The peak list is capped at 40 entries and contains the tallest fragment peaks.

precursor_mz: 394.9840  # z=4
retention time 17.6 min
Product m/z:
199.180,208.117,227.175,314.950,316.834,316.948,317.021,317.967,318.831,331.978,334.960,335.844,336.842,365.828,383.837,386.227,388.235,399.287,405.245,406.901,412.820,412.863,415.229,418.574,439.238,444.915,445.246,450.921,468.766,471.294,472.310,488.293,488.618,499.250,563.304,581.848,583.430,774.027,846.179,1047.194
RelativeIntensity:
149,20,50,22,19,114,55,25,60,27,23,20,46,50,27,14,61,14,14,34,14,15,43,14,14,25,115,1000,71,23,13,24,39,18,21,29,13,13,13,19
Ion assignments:
m/z 415.229: y(4)
m/z 208.117: y(4)++
m/z 499.250: y(9)++
m/z 563.304: y(10)++
m/z 418.574: y(11)+++
m/z 450.921: y(12)+++
m/z 488.618: y(13)+++
m/z 227.175: b(2)
m/z 581.848: b(10)++
m/z 388.235: b(10)+++
m/z 199.180: a(2)
Call: LLPKKTESHKPGKN
ID confidence: 90%
Monoisotopic mass: 1575.9097 Da
Precursor mass error: -1.8 ppm
Matched intensity: 61%
Backbone bonds with an ion: 6 of 13
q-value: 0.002
Taxon: Homo sapiens
Measured neutral mass: 1575.907 Da
Residues the ladder does not order: T6-K10, P11-N14

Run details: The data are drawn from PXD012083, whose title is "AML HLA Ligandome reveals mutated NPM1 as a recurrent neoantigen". Organism: Homo sapiens. Sample details: material: peripheral blood mononuclear cells; clinical group: acute myeloid leukemia; extract: HLA-bound peptides (immunoprecipitation). Measurement was carried out with no protease digestion. Fragmentation technique: CID.